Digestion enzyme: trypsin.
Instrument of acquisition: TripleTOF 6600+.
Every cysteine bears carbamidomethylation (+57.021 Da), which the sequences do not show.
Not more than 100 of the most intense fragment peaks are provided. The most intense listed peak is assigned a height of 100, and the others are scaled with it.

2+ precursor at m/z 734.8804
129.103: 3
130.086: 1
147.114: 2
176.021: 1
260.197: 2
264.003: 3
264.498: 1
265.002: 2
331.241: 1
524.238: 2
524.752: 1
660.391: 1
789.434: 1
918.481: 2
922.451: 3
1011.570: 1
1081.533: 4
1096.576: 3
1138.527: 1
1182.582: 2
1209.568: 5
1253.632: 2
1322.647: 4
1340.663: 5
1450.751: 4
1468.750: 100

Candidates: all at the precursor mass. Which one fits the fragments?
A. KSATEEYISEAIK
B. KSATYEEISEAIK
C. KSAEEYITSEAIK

Answer: B
Matched b and y ions stand at 11 for A, 13 for B and 9 for C.

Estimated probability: 99%
Fragment ions: 147.114: y1; 260.197: y2; 660.391: y6; 789.434: y7; 918.481: y8; 1081.533: y9; 1182.582: y10; 1253.632: y11; 1340.663: y12; 922.451: b8; 1138.527: b10; 1209.568: b11; 1322.647: b12; 129.103: y1-H2O; 130.086: y1-NH3; 1468.750: parent